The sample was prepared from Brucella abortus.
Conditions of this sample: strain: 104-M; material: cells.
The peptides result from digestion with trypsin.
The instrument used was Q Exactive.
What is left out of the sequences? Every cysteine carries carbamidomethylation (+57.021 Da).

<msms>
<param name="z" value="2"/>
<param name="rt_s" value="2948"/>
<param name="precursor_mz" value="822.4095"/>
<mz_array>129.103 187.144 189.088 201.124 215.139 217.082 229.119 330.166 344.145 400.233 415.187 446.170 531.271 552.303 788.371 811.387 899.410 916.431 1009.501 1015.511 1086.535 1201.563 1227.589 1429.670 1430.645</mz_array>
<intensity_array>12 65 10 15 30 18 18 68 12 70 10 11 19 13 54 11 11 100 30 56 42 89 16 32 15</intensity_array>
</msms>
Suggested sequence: TLDIDAVQEQMPQR (prob. 0.99)
Modifications: none
Calculated monoisotopic mass: 1642.7985 Da
Error: +3.6 ppm
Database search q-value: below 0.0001
Observed mass: 1642.804 Da
Identified fragments: y7+ = 916.431; y10+ = 1201.563; y3+ = 400.233; b3+ = 330.166; a2+ = 187.144; y6+ = 788.371; y9+ = 1086.535; y12+ = 1429.670; b2+ = 215.139; y4+ = 531.271; LD internal = 229.119; LD-CO internal = 201.124; DID internal = 344.145; y7-NH3+ = 899.410